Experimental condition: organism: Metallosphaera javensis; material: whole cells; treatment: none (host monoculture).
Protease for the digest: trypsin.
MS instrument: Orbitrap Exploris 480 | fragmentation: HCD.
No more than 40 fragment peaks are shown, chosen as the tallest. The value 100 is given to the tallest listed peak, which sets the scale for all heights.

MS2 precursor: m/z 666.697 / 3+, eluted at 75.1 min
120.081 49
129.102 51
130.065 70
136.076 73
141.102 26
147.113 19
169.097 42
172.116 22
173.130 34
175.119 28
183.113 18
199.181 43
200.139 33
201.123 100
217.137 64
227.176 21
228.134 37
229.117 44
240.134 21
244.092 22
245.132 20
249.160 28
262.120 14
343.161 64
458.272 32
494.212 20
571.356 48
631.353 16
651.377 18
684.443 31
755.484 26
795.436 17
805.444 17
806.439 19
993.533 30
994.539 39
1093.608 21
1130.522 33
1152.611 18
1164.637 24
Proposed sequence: SLKDIQ[Deamidated]DDVDLAIISVPR - likely
Fragment matches:
173.130 → a2
175.119 → y1
183.113 → b2-H2O
201.123 → b2
458.272 → y4
571.356 → y5
684.443 → y6
755.484 → y7
1130.522 → b10